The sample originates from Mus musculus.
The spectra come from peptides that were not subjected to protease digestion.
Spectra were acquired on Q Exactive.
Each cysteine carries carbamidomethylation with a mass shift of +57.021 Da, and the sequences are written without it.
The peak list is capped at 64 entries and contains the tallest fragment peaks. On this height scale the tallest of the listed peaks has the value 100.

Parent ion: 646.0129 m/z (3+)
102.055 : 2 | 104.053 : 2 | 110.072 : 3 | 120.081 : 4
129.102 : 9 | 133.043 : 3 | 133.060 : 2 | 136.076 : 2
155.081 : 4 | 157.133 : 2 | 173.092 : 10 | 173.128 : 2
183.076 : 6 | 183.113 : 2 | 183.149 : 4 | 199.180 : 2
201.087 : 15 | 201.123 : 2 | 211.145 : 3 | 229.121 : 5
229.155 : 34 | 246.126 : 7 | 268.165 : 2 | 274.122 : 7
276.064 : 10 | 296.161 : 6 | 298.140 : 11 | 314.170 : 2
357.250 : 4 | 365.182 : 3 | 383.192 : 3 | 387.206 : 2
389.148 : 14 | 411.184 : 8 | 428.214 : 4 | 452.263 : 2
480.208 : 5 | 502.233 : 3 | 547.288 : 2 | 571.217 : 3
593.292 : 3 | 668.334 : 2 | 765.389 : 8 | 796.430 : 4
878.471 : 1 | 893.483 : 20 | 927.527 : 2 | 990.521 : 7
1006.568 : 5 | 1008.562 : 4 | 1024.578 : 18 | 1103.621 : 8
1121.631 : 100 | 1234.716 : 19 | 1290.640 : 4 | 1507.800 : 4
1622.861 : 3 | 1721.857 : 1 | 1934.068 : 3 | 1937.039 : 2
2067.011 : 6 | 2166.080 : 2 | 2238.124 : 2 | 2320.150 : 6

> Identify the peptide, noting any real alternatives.
EALDCILPPTRPTDKPL (firm, 99%)

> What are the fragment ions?
a(1) 102.055, imm. C(cam) 133.043, a(2) 173.092, b(2)-H2O 183.076, b(2) 201.087, y(2)-H2O 211.145, y(2) 229.155, internal-CI-CO 246.126, internal-CI 274.122, internal-DC 276.064, b(3)-H2O 296.161, b(3) 314.170, y(3) 357.250, internal-CIL 387.206, internal-LDC 389.148, b(4)-H2O 411.184, internal-PPTR 452.263, internal-LDCI 502.233, b(5)-H2O 571.217, internal-PTRPTD 668.334, y(8) 927.527, y(9)-H2O 1006.568, y(9) 1024.578, y(10)-H2O 1103.621, y(10) 1121.631, y(11) 1234.716, y(14) 1622.861

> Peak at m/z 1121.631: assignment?
m/z 1121.631 is identified as y(10), representing the last 10 residues (PPTRPTDKPL), charge 1+.

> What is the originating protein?
Elongation factor 1-alpha 1 (Eef1a1, P10126), residues 230 to 246.

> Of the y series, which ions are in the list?
y2, y3, y8, y9, y10, y11 and y14.